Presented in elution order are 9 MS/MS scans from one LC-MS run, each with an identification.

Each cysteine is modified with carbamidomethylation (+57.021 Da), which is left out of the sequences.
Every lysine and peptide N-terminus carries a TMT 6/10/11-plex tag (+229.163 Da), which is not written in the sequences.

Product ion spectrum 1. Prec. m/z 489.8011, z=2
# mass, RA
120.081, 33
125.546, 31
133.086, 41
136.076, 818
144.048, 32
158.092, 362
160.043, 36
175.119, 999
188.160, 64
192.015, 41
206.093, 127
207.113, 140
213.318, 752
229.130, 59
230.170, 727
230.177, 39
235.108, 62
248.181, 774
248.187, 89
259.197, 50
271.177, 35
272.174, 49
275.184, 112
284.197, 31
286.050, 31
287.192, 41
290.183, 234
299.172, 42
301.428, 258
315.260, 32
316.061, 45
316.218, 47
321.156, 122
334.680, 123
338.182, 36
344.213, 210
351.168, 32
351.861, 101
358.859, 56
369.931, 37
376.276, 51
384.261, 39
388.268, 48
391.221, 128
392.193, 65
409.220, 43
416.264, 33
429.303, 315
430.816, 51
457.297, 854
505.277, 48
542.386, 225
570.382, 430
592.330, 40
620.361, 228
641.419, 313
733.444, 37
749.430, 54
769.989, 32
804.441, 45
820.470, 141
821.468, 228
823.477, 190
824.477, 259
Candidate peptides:
1. GGLIAYR	98%
Theoretical neutral mass: 977.5861 Da; Taxon: Mus musculus; Order not shown by the fragments: none
Fragment assignments: 136.076 -> immonium Y | 158.092 -> y1-NH3 | 175.119 -> y1 | 207.113 -> internal AY-CO | 230.170 -> intact tag | 235.108 -> internal AY | 259.197 -> a1 | 284.197 -> internal GLI | 287.192 -> b1 | 316.218 -> a2 | 321.156 -> y2-NH3 | 338.182 -> y2 | 344.213 -> b2 | 392.193 -> y3-NH3 | 409.220 -> y3 | 429.303 -> a3 | 457.297 -> b3 | 505.277 -> y4-NH3 | 542.386 -> a4 | 570.382 -> b4 | 641.419 -> b5

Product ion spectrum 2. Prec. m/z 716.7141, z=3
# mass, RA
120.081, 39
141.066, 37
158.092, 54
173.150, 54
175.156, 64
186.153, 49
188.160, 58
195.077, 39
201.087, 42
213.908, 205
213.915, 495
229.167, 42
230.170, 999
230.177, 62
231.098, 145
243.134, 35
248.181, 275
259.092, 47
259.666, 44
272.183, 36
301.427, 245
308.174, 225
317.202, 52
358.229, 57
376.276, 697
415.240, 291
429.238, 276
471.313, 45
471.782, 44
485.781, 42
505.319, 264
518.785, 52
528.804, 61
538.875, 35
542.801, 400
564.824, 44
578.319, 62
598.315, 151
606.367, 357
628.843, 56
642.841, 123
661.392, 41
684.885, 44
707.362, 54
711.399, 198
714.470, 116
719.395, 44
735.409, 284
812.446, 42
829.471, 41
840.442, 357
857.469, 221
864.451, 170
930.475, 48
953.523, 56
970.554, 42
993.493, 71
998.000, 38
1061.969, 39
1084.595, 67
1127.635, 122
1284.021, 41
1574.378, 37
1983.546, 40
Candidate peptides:
1. NRDLEINAEEETEK	99%
Theoretical neutral mass: 2147.1112 Da; Taxon: Mus musculus; Order not shown by the fragments: N1-D3, L4-E5
Fragment assignments: 201.087 -> internal AE | 230.170 -> intact tag | 231.098 -> internal ET | 243.134 -> internal LE | 259.092 -> internal EE | 308.174 -> b3++ | 376.276 -> y1 | 429.238 -> b5++ | 485.781 -> b6++ | 505.319 -> y2 | 542.801 -> b7++ | 578.319 -> b8++ | 598.315 -> b3-NH3 | 606.367 -> y3 | 642.841 -> b9++ | 707.362 -> b10++ | 711.399 -> b4-NH3 | 735.409 -> y4 | 829.471 -> a5 | 840.442 -> b5-NH3 | 857.469 -> b5 | 864.451 -> y5 | 953.523 -> b6-NH3 | 970.554 -> b6 | 993.493 -> y6 | 1084.595 -> b7

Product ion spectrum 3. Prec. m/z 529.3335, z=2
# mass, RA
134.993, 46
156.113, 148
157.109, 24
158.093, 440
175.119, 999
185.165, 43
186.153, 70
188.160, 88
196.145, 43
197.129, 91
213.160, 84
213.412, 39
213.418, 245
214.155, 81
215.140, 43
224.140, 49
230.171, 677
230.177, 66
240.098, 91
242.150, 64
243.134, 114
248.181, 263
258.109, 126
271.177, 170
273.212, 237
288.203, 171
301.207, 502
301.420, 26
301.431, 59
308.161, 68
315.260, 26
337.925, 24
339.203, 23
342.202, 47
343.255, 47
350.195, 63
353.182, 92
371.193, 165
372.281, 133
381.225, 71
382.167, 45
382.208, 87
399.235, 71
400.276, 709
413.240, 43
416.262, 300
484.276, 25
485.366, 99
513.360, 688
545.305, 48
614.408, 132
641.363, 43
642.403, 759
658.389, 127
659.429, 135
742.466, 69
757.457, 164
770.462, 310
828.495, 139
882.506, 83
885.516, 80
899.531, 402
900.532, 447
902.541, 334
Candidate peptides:
1. AVLEQLR	99%
Theoretical neutral mass: 1056.6494 Da; Taxon: Mus musculus; Order not shown by the fragments: none
Fragment assignments: 157.109 -> y1-H2O | 158.093 -> y1-NH3 | 175.119 -> y1 | 185.165 -> internal VL-CO | 213.160 -> internal VL | 214.155 -> internal QL-CO | 215.140 -> internal LE-CO | 230.171 -> intact tag | 240.098 -> internal EQ-H2O | 242.150 -> internal QL | 243.134 -> internal LE | 258.109 -> internal EQ | 271.177 -> y2-NH3 | 273.212 -> a1 | 288.203 -> y2 | 301.207 -> b1 | 342.202 -> internal VLE | 353.182 -> internal LEQ-H2O | 371.193 -> internal LEQ | 372.281 -> a2 | 399.235 -> y3-NH3 | 400.276 -> b2 | 416.262 -> y3 | 484.276 -> internal LEQL | 485.366 -> a3 | 513.360 -> b3 | 545.305 -> y4 | 614.408 -> a4 | 641.363 -> y5-NH3 | 642.403 -> b4 | 658.389 -> y5 | 742.466 -> a5 | 757.457 -> y6 | 770.462 -> b5

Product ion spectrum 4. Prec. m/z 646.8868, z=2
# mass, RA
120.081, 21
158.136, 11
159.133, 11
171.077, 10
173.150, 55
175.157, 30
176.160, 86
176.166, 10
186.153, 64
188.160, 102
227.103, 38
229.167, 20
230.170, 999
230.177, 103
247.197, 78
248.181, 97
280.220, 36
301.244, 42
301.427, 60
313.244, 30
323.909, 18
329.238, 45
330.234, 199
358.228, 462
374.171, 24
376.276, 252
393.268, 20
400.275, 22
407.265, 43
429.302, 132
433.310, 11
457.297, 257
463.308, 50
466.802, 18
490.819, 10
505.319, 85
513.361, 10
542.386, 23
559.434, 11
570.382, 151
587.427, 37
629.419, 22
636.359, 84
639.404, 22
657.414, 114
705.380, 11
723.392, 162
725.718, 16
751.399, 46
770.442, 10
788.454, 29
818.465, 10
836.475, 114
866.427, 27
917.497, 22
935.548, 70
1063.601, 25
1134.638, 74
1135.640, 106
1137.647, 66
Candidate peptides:
1. QVLSMEK	99%
Theoretical neutral mass: 1291.7576 Da; Taxon: Mus musculus; Order not shown by the fragments: none
Fragment assignments: 230.170 -> intact tag | 330.234 -> a1 | 358.228 -> b1 | 376.276 -> y1 | 429.302 -> a2 | 457.297 -> b2 | 505.319 -> y2 | 542.386 -> a3 | 570.382 -> b3 | 629.419 -> a4 | 636.359 -> y3 | 639.404 -> b4-H2O | 657.414 -> b4 | 705.380 -> y4-H2O | 723.392 -> y4 | 770.442 -> b5-H2O | 788.454 -> b5 | 818.465 -> y5-H2O | 836.475 -> y5 | 917.497 -> b6 | 935.548 -> y6

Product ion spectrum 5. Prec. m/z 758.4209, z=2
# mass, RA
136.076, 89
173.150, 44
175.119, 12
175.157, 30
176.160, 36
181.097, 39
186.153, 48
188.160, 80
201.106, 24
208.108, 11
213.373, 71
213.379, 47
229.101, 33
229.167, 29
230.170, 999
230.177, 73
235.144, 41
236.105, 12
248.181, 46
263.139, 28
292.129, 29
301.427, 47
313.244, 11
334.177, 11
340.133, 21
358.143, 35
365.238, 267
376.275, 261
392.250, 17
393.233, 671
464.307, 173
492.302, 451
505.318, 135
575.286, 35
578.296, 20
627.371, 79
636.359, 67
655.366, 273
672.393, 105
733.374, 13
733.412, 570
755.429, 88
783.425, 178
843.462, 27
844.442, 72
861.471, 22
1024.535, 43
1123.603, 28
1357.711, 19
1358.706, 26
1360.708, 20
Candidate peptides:
1. YVYQPMEK	99%
Theoretical neutral mass: 1514.8209 Da; Taxon: Mus musculus; Order not shown by the fragments: none
Fragment assignments: 136.076 -> immonium Y | 201.106 -> internal PM-CO | 229.101 -> internal PM | 230.170 -> intact tag | 235.144 -> internal VY-CO | 263.139 -> internal VY | 292.129 -> internal YQ | 340.133 -> internal PME-H2O | 358.143 -> internal PME | 365.238 -> a1 | 376.275 -> y1 | 393.233 -> b1 | 464.307 -> a2 | 492.302 -> b2 | 505.318 -> y2 | 627.371 -> a3 | 636.359 -> y3 | 655.366 -> b3 | 733.412 -> y4 | 755.429 -> a4 | 783.425 -> b4 | 843.462 -> y5-H2O | 844.442 -> y5-NH3 | 861.471 -> y5 | 1024.535 -> y6 | 1123.603 -> y7

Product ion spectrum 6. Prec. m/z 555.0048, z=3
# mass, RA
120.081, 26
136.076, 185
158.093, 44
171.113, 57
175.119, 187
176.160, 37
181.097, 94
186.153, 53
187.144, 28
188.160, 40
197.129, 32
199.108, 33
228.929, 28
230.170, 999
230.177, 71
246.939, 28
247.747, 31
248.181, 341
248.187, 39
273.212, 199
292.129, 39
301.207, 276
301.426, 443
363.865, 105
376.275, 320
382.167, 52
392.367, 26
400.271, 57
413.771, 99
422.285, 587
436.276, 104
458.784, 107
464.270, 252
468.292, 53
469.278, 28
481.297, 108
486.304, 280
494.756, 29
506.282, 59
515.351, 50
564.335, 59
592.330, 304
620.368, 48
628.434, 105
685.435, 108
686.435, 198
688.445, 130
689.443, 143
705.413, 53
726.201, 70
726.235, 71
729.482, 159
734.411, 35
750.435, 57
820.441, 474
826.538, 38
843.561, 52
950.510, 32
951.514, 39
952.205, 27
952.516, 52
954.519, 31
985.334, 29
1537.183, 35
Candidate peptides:
1. AYQIDPTLRK	99%
Theoretical neutral mass: 1661.9870 Da; Taxon: Mus musculus; Order not shown by the fragments: P6-R9
Fragment assignments: 136.076 -> immonium Y | 171.113 -> internal PT-CO | 181.097 -> internal PT-H2O | 199.108 -> internal PT | 230.170 -> intact tag | 273.212 -> a1 | 292.129 -> internal YQ | 301.207 -> b1 | 376.275 -> y1 | 413.771 -> y5-NH3++ | 422.285 -> y5++ | 436.276 -> a2 | 464.270 -> b2 | 468.292 -> internal PTLR | 515.351 -> y2-NH3 | 564.335 -> a3 | 592.330 -> b3 | 628.434 -> y3-NH3 | 705.413 -> b4 | 729.482 -> y4-NH3 | 820.441 -> b5 | 826.538 -> y5-NH3 | 843.561 -> y5

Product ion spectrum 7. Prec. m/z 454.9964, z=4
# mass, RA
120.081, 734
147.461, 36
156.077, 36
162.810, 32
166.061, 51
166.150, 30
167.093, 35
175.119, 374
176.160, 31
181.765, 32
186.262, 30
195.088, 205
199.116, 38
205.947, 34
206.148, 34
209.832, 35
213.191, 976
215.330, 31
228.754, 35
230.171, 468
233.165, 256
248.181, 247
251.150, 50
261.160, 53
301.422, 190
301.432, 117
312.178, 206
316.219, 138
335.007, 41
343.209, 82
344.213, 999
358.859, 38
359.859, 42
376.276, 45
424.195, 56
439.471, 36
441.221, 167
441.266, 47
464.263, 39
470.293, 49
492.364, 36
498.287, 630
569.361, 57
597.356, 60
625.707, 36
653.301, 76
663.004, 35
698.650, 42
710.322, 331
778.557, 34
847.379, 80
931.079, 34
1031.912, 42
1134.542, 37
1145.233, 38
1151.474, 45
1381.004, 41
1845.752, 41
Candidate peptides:
1. NPGVFLIHGPDEHR	99%
Theoretical neutral mass: 1815.9583 Da; Taxon: Mus musculus; Order not shown by the fragments: F5-I7, P10-D11
Fragment assignments: 120.081 -> immonium F | 167.093 -> internal HG-CO | 175.119 -> y1 | 195.088 -> internal HG | 230.171 -> intact tag | 233.165 -> internal FL-CO | 251.150 -> internal IH | 261.160 -> internal FL | 312.178 -> y2 | 316.219 -> a1 | 344.213 -> b1 | 424.195 -> y7++ | 441.221 -> y3 | 441.266 -> b2 | 470.293 -> a3 | 498.287 -> b3 | 569.361 -> a4 | 597.356 -> b4 | 653.301 -> y5 | 710.322 -> y6 | 847.379 -> y7

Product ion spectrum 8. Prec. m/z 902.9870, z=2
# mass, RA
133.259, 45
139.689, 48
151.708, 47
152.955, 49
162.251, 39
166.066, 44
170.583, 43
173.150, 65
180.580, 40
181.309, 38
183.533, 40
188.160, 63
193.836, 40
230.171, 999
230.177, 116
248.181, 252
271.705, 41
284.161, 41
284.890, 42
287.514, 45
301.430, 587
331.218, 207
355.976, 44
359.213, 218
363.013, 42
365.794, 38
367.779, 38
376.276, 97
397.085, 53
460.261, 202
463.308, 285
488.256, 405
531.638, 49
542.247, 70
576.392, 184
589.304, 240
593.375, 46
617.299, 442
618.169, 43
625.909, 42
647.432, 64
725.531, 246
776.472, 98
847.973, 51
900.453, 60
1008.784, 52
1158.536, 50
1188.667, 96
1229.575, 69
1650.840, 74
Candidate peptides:
1. EEEPSVEEALSK	99%
Theoretical neutral mass: 1803.9508 Da; Taxon: Mus musculus; Order not shown by the fragments: P4-V6
Fragment assignments: 230.171 -> intact tag | 284.161 -> internal PSV | 331.218 -> a1 | 359.213 -> b1 | 376.276 -> y1 | 460.261 -> a2 | 463.308 -> y2 | 488.256 -> b2 | 542.247 -> internal PSVEE | 576.392 -> y3 | 589.304 -> a3 | 617.299 -> b3 | 647.432 -> y4 | 776.472 -> y5 | 900.453 -> b6 | 1158.536 -> b8 | 1188.667 -> y9 | 1229.575 -> b9

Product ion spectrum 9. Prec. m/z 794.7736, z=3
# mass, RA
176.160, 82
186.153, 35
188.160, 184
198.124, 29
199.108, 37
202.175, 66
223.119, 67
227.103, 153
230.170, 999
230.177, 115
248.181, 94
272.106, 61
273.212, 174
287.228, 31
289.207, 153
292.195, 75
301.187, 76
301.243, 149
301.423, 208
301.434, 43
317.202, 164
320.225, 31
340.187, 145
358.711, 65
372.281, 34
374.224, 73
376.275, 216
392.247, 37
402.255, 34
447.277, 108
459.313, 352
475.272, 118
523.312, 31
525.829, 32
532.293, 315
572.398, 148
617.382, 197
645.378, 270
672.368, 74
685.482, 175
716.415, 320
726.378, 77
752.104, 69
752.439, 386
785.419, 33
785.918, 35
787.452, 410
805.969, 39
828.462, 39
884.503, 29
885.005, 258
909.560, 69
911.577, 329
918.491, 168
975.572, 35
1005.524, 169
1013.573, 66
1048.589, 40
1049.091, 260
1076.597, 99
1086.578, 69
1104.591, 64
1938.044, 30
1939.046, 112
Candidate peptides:
1. SGTGIAAMSVM(ox)RPELIM(ox)K	99%
Theoretical neutral mass: 2381.2886 Da; Taxon: Mus musculus; Order not shown by the fragments: M11-R12, P13-I16
Fragment assignments: 230.170 -> intact tag | 289.207 -> a1 | 317.202 -> b1 | 340.187 -> internal PEL | 374.224 -> b2 | 376.275 -> y1 | 447.277 -> a3 | 459.313 -> y2-CH4SO | 475.272 -> b3 | 523.312 -> y2 | 532.293 -> b4 | 572.398 -> y3-CH4SO | 617.382 -> a5 | 645.378 -> b5 | 685.482 -> y4-CH4SO | 716.415 -> b6 | 787.452 -> b7 | 911.577 -> y6-CH4SO | 918.491 -> b8 | 975.572 -> y6 | 1005.524 -> b9 | 1076.597 -> a10 | 1086.578 -> b10-H2O | 1104.591 -> b10

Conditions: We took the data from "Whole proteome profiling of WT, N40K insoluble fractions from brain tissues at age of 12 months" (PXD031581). The sample derives from Mus musculus. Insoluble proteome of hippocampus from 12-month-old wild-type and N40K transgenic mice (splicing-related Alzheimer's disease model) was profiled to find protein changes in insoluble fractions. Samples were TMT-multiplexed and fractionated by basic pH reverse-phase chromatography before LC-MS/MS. Sample conditions: run type: fraction series; material: hippocampus; time: 12 months of age; extract: RIPA-insoluble fraction (8 M urea, 2% SDS); tmt mix: wild type and N40K transgenic; fraction: 15. Digestion was done with trypsin. Fragment spectra were generated by HCD and measured on Q Exactive HF.